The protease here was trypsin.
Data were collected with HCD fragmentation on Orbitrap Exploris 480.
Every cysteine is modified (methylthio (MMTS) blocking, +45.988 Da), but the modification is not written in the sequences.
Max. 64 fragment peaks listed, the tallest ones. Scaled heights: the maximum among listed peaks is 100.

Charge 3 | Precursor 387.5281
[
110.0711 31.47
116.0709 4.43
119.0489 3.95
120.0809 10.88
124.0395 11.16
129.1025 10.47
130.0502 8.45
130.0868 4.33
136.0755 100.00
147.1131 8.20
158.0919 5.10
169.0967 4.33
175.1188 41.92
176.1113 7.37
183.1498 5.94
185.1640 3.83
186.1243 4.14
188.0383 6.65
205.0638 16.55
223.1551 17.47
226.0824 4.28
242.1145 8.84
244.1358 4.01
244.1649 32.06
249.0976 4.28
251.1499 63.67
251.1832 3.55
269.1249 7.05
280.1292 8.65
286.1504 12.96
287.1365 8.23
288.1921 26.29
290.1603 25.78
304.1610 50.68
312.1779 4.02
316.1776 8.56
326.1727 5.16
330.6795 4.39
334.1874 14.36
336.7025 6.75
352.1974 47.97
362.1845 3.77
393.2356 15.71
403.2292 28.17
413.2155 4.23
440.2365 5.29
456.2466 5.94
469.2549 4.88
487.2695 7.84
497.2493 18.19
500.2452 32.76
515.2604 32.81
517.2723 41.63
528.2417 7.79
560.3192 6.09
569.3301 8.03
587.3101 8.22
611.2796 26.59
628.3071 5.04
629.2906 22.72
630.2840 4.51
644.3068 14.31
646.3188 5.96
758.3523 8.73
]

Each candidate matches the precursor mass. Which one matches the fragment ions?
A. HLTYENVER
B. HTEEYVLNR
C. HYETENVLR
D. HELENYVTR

Answer: A
Series b and y, matched ions: 10 for A, 1 for B, 1 for C and 1 for D.

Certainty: very strong, 99%
Fragment ions:
110.0711,Imm-H
136.0755,Imm-Y
158.0919,y1-NH3
175.1188,y1
223.1551,a2
251.1499,b2
286.1504,y2-H2O
287.1365,y2-NH3
304.1610,y2
334.1874,b3-H2O
352.1974,b3
403.2292,y3
487.2695,a4
497.2493,b4-H2O
500.2452,y4-NH3
515.2604,b4
517.2723,y4
628.3071,y5-H2O
629.2906,y5-NH3
644.3068,b5
646.3188,y5
758.3523,b6